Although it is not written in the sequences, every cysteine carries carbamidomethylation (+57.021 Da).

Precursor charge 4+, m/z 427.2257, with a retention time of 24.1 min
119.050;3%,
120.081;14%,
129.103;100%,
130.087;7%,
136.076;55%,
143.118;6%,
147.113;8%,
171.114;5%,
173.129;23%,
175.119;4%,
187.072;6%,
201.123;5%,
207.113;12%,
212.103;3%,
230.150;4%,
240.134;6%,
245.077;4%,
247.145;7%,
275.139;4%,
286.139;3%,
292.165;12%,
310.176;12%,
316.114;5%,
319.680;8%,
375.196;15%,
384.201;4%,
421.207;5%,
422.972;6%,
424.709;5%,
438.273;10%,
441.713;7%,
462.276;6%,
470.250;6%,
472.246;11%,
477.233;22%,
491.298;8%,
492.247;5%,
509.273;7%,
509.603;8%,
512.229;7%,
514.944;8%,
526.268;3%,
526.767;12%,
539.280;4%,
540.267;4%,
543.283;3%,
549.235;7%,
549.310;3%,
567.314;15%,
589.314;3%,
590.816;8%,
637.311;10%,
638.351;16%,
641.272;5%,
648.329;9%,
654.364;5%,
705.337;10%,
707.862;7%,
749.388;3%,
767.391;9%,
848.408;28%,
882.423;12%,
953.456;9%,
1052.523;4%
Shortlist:
1. YKSFKVADEAEKYK 0.99
Mods: none; Elemental formula: C79H120N18O24; Backbone bonds with an ion: 12 of 13; Source protein: Ficolin-1 (FCN1, O00602); Position in protein: 220-233; Precursor neutral mass: 1704.874 Da
What each peak is: y1-H2O 129.103, immonium Y 136.076, y8²⁺ 477.233, y5 638.351, y6-H2O²⁺ 375.196, y4 567.314, immonium F 120.081, y2 310.176, y9²⁺ 526.767, b2 292.165, y7 882.423, y12³⁺ 472.246, y3 438.273, y8 953.456, y6 767.391, y10²⁺ 590.816, y1 147.113, y5²⁺ 319.680, int KSFK 491.298, y13³⁺ 514.944, y7²⁺ 441.713, y12²⁺ 707.862, y1-NH3 130.087, b8²⁺ 470.250, int VA-CO 143.118, prec-NH3⁴⁺ 422.972, int AD 187.072, int ADE 316.114, int AEKY 492.247, int EKY 421.207, int VA 171.114, b5 654.364, y9 1052.523, y6²⁺ 384.201, b2-NH3 275.139, int DE 245.077, b4 526.268, y4-H2O 549.310, y6-H2O 749.388, int VAD 286.139

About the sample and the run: The sample analysed here came from Homo sapiens. For digestion, trypsin was used. Fragmentation was done with HCD.